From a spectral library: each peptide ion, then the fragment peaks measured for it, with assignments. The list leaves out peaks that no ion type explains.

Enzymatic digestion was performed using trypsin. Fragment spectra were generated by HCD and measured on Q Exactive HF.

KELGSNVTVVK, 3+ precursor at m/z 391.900
129.1029 999 y1-H2O
130.0871 423 y1-NH3
147.1136 938 y1
173.1289 340 y3++
240.1371 192 b2-H2O
246.1810 380 y2
258.1445 395 b2
345.2483 166 y3
446.3015 330 y4
612.2969 110 b6-NH3
629.3303 245 b6
728.3945 136 b7
Probability: 99%

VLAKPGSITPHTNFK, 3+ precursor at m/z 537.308
110.0718 123 immonium H
120.0813 115 immonium F
129.1030 999 y1-H2O
130.0871 90 y1-NH3
147.1136 206 y1
155.0823 111 internal PG
173.1291 112 internal SI-CO
185.1295 60 internal LA
185.1651 658 a2
200.1397 432 internal AK
201.1249 77 internal SI
213.1600 347 b2
235.1192 95 internal PH
242.1146 143 internal PGS
284.1980 55 b3
294.1840 77 y2
323.6703 86 y5++
327.2044 87 b7++
355.1998 84 internal PGSI
372.1940 169 y6++
408.2256 59 y3
456.2466 74 internal PGSIT
509.2726 195 y4
590.8088 103 y11-H2O++
597.2745 61 internal PHTNF
599.8151 376 y11++
628.3162 55 y5-H2O
646.3289 213 y5
653.4019 112 b7
663.8586 66 y12++
699.3740 59 y13++
725.3749 88 y6-H2O
726.3682 77 y6-NH3
743.3827 687 y6
766.4876 62 b8
844.4307 185 y7
1044.5432 63 y9
1101.5635 133 y10
1198.6243 250 y11
Probability: 99%

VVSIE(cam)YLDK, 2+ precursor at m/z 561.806
129.1029 397 y1-H2O
136.0761 179 immonium Y
147.1138 217 y1
171.1496 999 a2
199.1451 264 b2
262.1418 143 y2
375.2253 187 y3
387.1888 345 internal SIE(cam)
538.2856 193 y4
550.2490 124 internal SIE(cam)Y
724.3506 203 y5
843.4719 603 b7-H2O
924.4683 620 y7
Probability: 90%